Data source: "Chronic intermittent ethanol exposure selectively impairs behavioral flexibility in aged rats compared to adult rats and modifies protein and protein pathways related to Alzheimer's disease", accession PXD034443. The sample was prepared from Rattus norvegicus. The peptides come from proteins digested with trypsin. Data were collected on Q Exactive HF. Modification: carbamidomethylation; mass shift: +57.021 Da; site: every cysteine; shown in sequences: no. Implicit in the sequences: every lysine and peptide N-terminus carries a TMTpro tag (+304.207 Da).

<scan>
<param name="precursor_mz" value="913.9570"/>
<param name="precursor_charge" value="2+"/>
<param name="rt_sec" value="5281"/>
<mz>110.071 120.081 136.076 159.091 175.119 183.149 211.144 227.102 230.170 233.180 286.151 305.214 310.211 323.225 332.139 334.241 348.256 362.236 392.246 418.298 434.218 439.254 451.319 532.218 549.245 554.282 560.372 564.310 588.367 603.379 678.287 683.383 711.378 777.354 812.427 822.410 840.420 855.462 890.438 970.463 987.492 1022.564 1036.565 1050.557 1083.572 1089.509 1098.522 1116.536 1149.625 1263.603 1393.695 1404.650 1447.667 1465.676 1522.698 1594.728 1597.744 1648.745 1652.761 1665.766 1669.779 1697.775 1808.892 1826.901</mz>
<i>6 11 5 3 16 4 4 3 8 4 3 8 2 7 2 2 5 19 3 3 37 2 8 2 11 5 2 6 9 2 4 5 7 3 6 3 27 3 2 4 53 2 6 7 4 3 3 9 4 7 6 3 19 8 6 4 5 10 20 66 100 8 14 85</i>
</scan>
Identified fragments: 175.119 y1, 434.218 y3, 549.245 y4, 678.287 y5, 777.354 y6, 890.438 y7, 987.492 y8, 1116.536 y9, 1263.603 y10, 1465.676 y11, 362.236 b1, 564.310 b2, 711.378 b3, 840.420 b4, 1050.557 b6, 1149.625 b7, 1393.695 b9, 286.151 y2-NH3, 532.218 y4-NH3, 970.463 y8-NH3, 1098.522 y9-H2O, 1447.667 y11-H2O, 822.410 b4-H2O, 334.241 a1, 683.383 a3, 812.427 a4, 1022.564 a6, 1826.901 p, 310.211 int. PLV, 439.254 int. EPLV, 554.282 int. PLVED, 120.081 imm(F), 159.091 imm(W), 305.214 tag ion
Sequence: GW[+15.9949]FEPLVEDMQR
Confidence in the match: fairly confident, 90%
Mods: oxidation on W2
Elemental formula: C76[13C]7H124N18[15N]2O24S
Precursor error: +0.0 ppm
Intensity explained: 55%
Backbone bonds with an ion: 10 of 11
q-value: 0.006